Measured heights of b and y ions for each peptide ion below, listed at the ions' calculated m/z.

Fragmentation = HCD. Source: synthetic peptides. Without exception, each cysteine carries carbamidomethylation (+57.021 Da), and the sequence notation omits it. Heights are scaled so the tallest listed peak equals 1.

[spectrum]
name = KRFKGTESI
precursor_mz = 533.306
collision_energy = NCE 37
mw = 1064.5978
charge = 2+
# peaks
> 934.510  0.13 = b8
> 847.478  0.75 = b7
> 718.436  0.23 = b6
> 617.388  0.18 = b5
> 560.367  0.50 = b4
> 467.759  0.76 = b8 2+
> 432.272  0.10 = b3
> 424.243  0.81 = b7 2+
> 359.722  0.25 = b6 2+
> 309.198  0.14 = b5 2+
> 285.203  0.19 = b2
> 219.134  1.00 = y2
> 132.102  0.55 = y1

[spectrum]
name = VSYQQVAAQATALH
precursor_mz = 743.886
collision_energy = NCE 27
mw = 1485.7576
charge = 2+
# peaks
> 1300.664  0.06 = y12
> 1137.601  0.13 = y11
> 1046.526  0.04 = b10
> 1009.543  0.42 = y10
> 975.489  0.04 = b9
> 881.484  0.56 = y9
> 847.431  0.03 = b8
> 782.416  1.00 = y8
> 776.394  0.07 = b7
> 711.378  0.46 = y7
> 705.357  0.16 = b6
> 694.352  0.05 = y13 2+
> 650.836  0.15 = y12 2+
> 640.341  0.18 = y6
> 606.288  0.29 = b5
> 569.304  0.09 = y11 2+
> 512.283  0.17 = y5
> 478.230  0.16 = b4
> 441.246  0.16 = y4
> 350.171  0.04 = b3
> 340.198  0.13 = y3
> 269.161  0.12 = y2
> 187.108  0.06 = b2
> 156.077  0.21 = y1

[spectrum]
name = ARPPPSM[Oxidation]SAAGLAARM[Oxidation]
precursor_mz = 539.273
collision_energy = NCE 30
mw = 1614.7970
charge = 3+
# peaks
> 1039.499  0.13 = b11
> 982.477  0.04 = b10
> 911.440  0.13 = b9
> 863.440  0.16 = y9
> 840.403  0.14 = b8
> 776.408  0.14 = y8
> 753.371  0.10 = b7
> 725.883  0.04 = b15 2+
> 705.371  0.88 = y7
> 694.837  0.25 = y14 2+
> 646.310  0.06 = y13 2+
> 634.334  1.00 = y6
> 612.314  0.06 = b13 2+
> 606.336  0.15 = b6
> 577.313  0.24 = y5
> 576.795  0.09 = b12 2+
> 520.253  0.17 = b11 2+
> 505.742  0.03 = y10 2+
> 491.742  0.33 = b10 2+
> 464.229  0.62 = y4
> 456.224  0.43 = b9 2+
> 420.705  0.40 = b8 2+
> 393.191  0.24 = y3
> 377.189  0.08 = b7 2+
> 353.189  0.04 = y7 2+
> 325.198  0.04 = b3
> 289.160  0.07 = y5 2+
> 260.156  0.03 = b5 2+
> 228.146  0.54 = b2
> 166.053  0.03 = y1

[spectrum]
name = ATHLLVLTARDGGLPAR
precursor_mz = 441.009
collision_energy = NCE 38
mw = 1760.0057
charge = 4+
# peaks
> 726.438  0.02 = y14 2+
> 685.363  0.19 = y7
> 669.896  0.03 = y13 2+
> 635.388  0.13 = b6
> 624.857  0.02 = b12 2+
> 613.354  0.06 = y12 2+
> 570.336  0.27 = y6
> 563.820  0.51 = y11 2+
> 536.319  0.35 = b5
> 513.314  0.06 = y5
> 507.278  1.00 = y10 2+
> 456.754  0.24 = y9 2+
> 456.293  0.02 = y4
> 423.235  0.64 = b4
> 421.236  0.04 = y8 2+
> 343.209  0.61 = y3
> 310.151  0.71 = b3
> 246.156  0.23 = y2
> 175.119  0.62 = y1
> 173.092  0.05 = b2
> 172.108  0.18 = y3 2+